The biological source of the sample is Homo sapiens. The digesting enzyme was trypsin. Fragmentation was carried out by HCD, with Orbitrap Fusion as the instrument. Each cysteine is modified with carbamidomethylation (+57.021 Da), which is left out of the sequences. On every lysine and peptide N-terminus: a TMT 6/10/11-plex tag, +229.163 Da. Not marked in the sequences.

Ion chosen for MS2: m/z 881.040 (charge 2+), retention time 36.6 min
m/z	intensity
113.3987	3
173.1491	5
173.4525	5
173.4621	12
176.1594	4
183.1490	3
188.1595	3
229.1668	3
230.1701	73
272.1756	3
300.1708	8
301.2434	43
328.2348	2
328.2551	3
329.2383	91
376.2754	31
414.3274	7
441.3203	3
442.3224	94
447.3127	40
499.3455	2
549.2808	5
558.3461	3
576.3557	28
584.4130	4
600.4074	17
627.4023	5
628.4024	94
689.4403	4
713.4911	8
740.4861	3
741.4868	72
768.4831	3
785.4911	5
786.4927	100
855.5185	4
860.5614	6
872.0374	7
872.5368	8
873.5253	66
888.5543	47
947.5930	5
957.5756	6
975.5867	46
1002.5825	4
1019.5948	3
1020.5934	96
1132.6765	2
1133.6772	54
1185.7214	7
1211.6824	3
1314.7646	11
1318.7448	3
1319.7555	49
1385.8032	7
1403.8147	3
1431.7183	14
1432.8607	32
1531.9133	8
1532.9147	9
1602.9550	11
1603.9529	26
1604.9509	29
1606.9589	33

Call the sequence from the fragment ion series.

Precursor (2+) at m/z 881.040: neutral mass 1760.065 Da.

y series from the C-terminal end, starting value H2O + H+ (19.018):
y1 376.2754: +357.2576 = K(+229.16)
y2 447.3127: +71.0373 = A
y3 576.3557: +129.0430 = E
y4 689.4403: +113.0846 = L/I
y5 786.4927: +97.0524 = P
y6 873.5253: +87.0326 = S
y7 1020.5934: +147.0681 = F
y8 1133.6772: +113.0838 = L/I
y9 1319.7555: +186.0783 = W
From the final y ion to the whole peptide (MH+): 441.32 = possibly L/I + V, after taking off the terminal +229.16 (order not shown)

b ladder, starting at 1.007 for a proton, read from the N-terminus:
b1 329.2383: +328.2310 = V with the terminal +229.16
b2 442.3224: +113.0841 = L/I
b3 628.4024: +186.0800 = W
b4 741.4868: +113.0844 = L/I
b5 888.5543: +147.0675 = F
b6 975.5867: +87.0324 = S
b8 1185.7214: +210.1347 = possibly L/I + P (order not shown)
b9 1314.7646: +129.0432 = E
b10 1385.8032: +71.0386 = A
Interval from the last b ion to the full peptide (MH+ less H2O): 357.26 = K(+229.16)

The peptide VLWIFSPIEAK is the match, with a theoretical mass of 1760.064 Da. Note that the steps do not separate L from I.

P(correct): 99%
Ions assigned: y5 at 786.4927 | y7 at 1020.5934 | b2 at 442.3224 | b3 at 628.4024 | b1 at 329.2383 | tag ion at 230.1701 | b4 at 741.4868 | y6 at 873.5253 | y8 at 1133.6772 | y9 at 1319.7555 | b5 at 888.5543 | b6 at 975.5867 | a1 at 301.2434 | y2 at 447.3127 | y1 at 376.2754 | y3 at 576.3557 | a3 at 600.4074 | b9 at 1314.7646 | precursor-18^2 iso1 at 872.5368 | a4 at 713.4911 | internal LW at 300.1708 | b8 at 1185.7214 | a2 at 414.3274 | precursor-18^2 at 872.0374 | b10 at 1385.8032 | b6-18 at 957.5756 | a5 at 860.5614 | a6 at 947.5930 | y6-18 at 855.5185 | y4 at 689.4403 | y7-18 at 1002.5825 | internal LW-28 at 272.1756 | y3-18 at 558.3461 | y5-18 at 768.4831